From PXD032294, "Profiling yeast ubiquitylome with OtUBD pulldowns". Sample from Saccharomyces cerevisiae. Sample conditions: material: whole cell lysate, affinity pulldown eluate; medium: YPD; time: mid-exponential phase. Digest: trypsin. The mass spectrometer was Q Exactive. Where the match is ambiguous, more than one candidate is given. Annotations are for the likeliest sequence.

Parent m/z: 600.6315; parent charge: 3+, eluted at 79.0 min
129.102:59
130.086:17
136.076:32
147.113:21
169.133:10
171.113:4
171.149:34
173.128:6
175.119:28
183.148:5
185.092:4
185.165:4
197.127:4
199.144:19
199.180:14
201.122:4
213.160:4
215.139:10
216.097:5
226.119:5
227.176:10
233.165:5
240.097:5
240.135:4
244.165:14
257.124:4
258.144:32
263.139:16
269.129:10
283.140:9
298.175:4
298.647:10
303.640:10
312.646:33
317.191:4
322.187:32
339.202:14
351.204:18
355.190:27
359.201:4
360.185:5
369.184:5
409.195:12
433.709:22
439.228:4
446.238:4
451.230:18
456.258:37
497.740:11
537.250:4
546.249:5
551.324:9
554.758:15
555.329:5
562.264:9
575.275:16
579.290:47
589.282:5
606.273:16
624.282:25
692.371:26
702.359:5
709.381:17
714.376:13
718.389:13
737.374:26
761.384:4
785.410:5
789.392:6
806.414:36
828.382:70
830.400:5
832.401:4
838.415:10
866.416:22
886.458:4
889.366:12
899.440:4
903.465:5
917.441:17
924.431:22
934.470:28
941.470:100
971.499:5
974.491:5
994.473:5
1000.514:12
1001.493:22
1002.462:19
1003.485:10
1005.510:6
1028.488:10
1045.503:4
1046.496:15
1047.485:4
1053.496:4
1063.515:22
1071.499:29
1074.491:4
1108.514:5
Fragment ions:
ion	m/z
y1	175.119
y2	322.187
y3	451.230
y3 2+	226.119
y4	579.290
y5	692.371
y6	806.414
y7	934.470
y8	1063.515
b3	409.195
b4	537.250
b4 2+	269.129
b5	624.282
b5 2+	312.646
b6	737.374
b6 2+	369.184
b7	866.416
b7 2+	433.709
b8	994.473
b8 2+	497.740
b9	1108.514
b9 2+	554.758
y4-NH3	562.264
y6-NH3	789.392
y7-NH3	917.441
y8-H2O	1045.503
y8-NH3	1046.496
b5-H2O	606.273
b5-H2O 2+	303.640
b6-H2O 2+	360.185
b9-NH3 2+	546.249
a7	838.415
Best candidate: HRDQSIEQNLQEFR, 0.99
Modified residues: none | Molecular formula: C75H118N26O26 | Monoisotopic mass: 1798.8711 Da | Precursor error: +0.9 ppm | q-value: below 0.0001 | Protein match: Glutamine--tRNA ligase (GLN4, P13188) | Location: 374-387 | Species: Saccharomyces cerevisiae | Precursor neutral mass: 1798.873 Da